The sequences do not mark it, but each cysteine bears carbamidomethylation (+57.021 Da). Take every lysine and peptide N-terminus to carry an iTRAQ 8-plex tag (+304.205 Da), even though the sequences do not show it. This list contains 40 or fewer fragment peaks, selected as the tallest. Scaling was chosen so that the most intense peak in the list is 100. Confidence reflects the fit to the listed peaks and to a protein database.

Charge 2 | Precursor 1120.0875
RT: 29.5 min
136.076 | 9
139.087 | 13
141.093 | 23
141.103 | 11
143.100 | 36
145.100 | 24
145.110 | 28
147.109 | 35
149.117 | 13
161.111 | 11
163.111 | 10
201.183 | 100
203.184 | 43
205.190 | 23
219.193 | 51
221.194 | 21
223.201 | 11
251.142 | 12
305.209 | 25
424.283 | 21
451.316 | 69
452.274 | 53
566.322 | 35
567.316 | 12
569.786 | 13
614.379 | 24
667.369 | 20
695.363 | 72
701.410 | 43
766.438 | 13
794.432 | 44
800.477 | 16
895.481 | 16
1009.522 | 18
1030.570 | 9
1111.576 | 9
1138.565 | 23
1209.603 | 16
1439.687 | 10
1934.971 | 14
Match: FNEVTNEATEVSYK [secure]
Elemental formula: C85[13C]14H155N23[15N]2O33 | Precursor mass error: -1.1 ppm | Share of listed intensity explained: 52% | Bonds covered: 12 of 13 | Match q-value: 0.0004 | Protein: Chaperone protein DnaK (dnaK, B0JTZ6) | Protein positions: 77-90 | Species: Microcystis aeruginosa
Assignments: 136.076 is imm. Y | 305.209 is intact tag | 424.283 is a1 | 451.316 is y1 | 452.274 is b1 | 566.322 is b2 | 614.379 is y2 | 667.369 is a3 | 695.363 is b3 | 701.410 is y3 | 766.438 is a4 | 794.432 is b4 | 800.477 is y4 | 895.481 is b5 | 1009.522 is b6 | 1030.570 is y6 | 1111.576 is precursor-NH3^2+ | 1138.565 is b7 | 1209.603 is b8 | 1439.687 is b10

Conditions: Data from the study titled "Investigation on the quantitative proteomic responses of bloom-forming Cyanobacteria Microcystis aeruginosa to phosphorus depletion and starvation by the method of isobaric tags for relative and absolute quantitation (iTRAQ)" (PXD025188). The origin of the sample is Microcystis aeruginosa. Experimental condition: strain: FACHB-905; material: cells; medium: BG-11 with varied phosphorus; time: 7 days; mixed conditions: phosphorus 5.4 mg/L (2 replicates), 0.054 mg/L (3 replicates), 0 mg/L (3 replicates); fraction: SCX fraction 5. The protease here was trypsin. Note that the data were acquired on Q Exactive HF with HCD fragmentation.